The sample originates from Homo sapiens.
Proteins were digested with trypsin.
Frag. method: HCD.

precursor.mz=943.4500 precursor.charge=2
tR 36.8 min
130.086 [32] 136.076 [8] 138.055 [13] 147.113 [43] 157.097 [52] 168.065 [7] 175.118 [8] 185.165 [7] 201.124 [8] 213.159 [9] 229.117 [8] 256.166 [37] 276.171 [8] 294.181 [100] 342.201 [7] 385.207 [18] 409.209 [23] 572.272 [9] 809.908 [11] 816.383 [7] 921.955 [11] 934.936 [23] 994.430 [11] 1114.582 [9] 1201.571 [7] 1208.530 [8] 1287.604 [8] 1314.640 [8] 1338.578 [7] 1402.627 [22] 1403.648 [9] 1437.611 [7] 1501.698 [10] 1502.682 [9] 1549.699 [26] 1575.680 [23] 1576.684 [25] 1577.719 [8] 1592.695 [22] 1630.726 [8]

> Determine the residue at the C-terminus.
Residue: lysine (K).

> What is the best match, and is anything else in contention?
[+43.0058]-LVEVDSSRQQEYDFK
Est. probability: 99%
Competing matches: none in contention

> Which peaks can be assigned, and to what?
* 130.086 = y1-NH3
* 136.076 = Imm-Y
* 147.113 = y1
* 157.097 = b1
* 201.124 = int(VE-CO)
* 229.117 = int(VE)
* 256.166 = b2
* 276.171 = y2-H2O
* 294.181 = y2
* 385.207 = b3
* 409.209 = y3
* 572.272 = y4
* 934.936 = precursor-NH3(2+)
* 1287.604 = y10
* 1314.640 = b11
* 1402.627 = y11
* 1501.698 = y12
* 1575.680 = b13-NH3
* 1576.684 = b13-NH3 isotope
* 1630.726 = y13

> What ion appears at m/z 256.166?
m/z 256.166: b2, the first 2 residues (LV), charge 1+.

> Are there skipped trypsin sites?
After R8; 1 in total.

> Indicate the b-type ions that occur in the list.
b1, b2, b3 and b11.